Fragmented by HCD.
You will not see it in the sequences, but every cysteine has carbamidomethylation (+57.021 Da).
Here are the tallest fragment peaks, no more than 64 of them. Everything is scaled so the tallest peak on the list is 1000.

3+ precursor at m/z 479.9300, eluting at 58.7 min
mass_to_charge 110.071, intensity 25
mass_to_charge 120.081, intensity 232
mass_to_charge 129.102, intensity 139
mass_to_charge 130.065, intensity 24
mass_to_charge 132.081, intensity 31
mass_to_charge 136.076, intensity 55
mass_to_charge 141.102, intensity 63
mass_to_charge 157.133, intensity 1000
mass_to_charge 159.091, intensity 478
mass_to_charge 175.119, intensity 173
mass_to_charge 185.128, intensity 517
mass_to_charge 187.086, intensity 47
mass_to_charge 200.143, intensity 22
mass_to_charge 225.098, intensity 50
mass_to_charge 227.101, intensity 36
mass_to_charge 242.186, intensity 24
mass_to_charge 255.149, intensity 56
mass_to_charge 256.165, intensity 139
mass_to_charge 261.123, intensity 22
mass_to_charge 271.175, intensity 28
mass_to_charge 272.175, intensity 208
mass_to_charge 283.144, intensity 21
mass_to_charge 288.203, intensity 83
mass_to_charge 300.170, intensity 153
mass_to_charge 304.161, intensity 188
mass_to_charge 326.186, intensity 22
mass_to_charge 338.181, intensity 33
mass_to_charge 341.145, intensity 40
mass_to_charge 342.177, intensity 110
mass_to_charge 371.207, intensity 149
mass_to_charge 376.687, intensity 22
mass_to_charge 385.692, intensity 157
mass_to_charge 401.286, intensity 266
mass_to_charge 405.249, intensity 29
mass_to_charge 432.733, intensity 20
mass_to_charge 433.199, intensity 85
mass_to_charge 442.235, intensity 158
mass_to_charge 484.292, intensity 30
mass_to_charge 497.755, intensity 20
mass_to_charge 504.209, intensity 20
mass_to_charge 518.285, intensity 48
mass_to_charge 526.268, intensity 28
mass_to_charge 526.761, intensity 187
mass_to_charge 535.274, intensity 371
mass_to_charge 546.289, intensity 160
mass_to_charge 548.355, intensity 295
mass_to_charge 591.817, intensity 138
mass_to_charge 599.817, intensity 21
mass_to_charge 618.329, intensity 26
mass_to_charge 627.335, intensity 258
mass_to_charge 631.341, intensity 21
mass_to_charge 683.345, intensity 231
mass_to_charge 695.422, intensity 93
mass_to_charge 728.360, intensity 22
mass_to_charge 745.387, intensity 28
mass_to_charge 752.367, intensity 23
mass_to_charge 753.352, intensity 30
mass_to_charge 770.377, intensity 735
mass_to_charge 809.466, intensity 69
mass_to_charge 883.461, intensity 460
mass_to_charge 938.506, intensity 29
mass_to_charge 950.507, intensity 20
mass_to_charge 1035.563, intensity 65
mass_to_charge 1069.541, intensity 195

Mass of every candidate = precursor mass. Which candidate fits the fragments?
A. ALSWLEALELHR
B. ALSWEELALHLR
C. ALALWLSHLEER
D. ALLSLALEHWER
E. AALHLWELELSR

ALALWLSHLEER, labeled C. Totals of matched b and y ions: 3 for A, 4 for B, 16 for C, 4 for D and 3 for E.

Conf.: very likely
Ions assigned: y1 = 175.119, y2 = 304.161, y3 = 433.199, y4 = 546.289, y5 = 683.345, y5²⁺ = 342.177, y6 = 770.377, y6²⁺ = 385.692, y7 = 883.461, y7²⁺ = 442.235, y8 = 1069.541, y8²⁺ = 535.274, y9²⁺ = 591.817, y10²⁺ = 627.335, b2 = 185.128, b3 = 256.165, y6-H2O = 752.367, y6-NH3 = 753.352, y6-H2O²⁺ = 376.687, y8-H2O²⁺ = 526.268, y8-NH3²⁺ = 526.761, y10-H2O²⁺ = 618.329, a2 = 157.133, internal SH = 225.098, internal LW-CO = 272.175, internal LW = 300.170, internal LSH = 338.181, internal ALW = 371.207, internal LALW = 484.292, Imm-H = 110.071, Imm-W = 159.091